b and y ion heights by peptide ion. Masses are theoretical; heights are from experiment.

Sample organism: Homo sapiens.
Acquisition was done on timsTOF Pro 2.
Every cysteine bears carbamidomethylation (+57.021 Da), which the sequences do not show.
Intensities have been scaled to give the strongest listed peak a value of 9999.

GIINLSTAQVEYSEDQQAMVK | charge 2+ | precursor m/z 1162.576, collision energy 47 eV
398.240 ... 2856 b4; 511.324 ... 5507 b5; 997.568 ... 5102 b10; 1035.478 ... 2041 y9
1126.610 ... 2245 b11; 1327.583 ... 2041 y11; 1376.706 ... 6528 b13; 1426.652 ... 9999 y12
1554.710 ... 4284 y13

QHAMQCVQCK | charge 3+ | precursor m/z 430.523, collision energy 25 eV
298.634 ... 3398 b5++; 307.143 ... 5532 y2; 337.162 ... 4758 b3; 411.683 ... 5341 y6++
435.202 ... 4951 y3; 468.202 ... 3300 b4; 534.270 ... 4853 y4; 581.252 ... 2136 y9++
596.261 ... 4853 b5; 694.301 ... 9999 y5; 756.292 ... 1942 b6; 822.360 ... 1068 y6
855.360 ... 2622 b7

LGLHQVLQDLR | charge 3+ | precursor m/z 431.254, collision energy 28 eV
288.203 ... 9999 y2; 403.230 ... 3152 y3; 421.256 ... 7065 b4; 436.253 ... 2500 y7++
445.266 ... 4021 b8++; 531.289 ... 5000 y4; 549.314 ... 4348 b5; 644.373 ... 7280 y5
648.383 ... 6523 b6; 743.441 ... 1087 y6; 871.500 ... 3913 y7

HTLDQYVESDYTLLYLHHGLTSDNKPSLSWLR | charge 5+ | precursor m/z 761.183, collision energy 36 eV
298.145 ... 2700 b5++; 352.198 ... 2472 b3; 379.677 ... 5058 b6++; 429.211 ... 1977 b7++
429.745 ... 1863 y7++; 467.225 ... 3650 b4; 493.733 ... 950 b8++; 493.793 ... 1141 y8++
550.814 ... 1178 y9++; 561.314 ... 1940 y4; 595.283 ... 9999 b5; 674.398 ... 1330 y5
702.367 ... 2585 y12++; 758.347 ... 8134 b6; 761.430 ... 2624 y6; 787.420 ... 760 y14++
855.950 ... 1825 y15++; 857.415 ... 1900 b7; 858.483 ... 3535 y7; 924.479 ... 950 y16++
981.021 ... 380 y17++; 986.458 ... 380 b8; 1062.553 ... 2812 y18++; 1073.490 ... 1330 b9
1100.621 ... 380 y9; 1119.095 ... 1216 y19++; 1175.637 ... 1445 y20++; 1188.517 ... 950 b10
1215.648 ... 380 y10; 1307.693 ... 2206 y22++; 1351.580 ... 1483 b11; 1408.722 ... 2776 y24++
1573.833 ... 380 y14

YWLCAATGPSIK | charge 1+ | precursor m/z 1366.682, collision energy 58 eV
347.229 ... 9999 y3; 444.282 ... 1600 y4; 501.303 ... 5068 y5; 602.351 ... 7201 y6
673.388 ... 3867 y7; 694.302 ... 1333 b5; 744.425 ... 8134 y8; 765.339 ... 3332 b6
866.387 ... 3466 b7; 904.456 ... 2800 y9; 923.408 ... 6264 b8; 1017.540 ... 1333 y10
1203.619 ... 9730 y11

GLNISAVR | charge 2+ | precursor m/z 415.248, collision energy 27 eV
274.187 ... 2091 y2; 285.156 ... 5034 b3; 345.224 ... 3464 y3; 398.240 ... 1765 b4
432.257 ... 9999 y4; 545.341 ... 8105 y5; 659.383 ... 8432 y6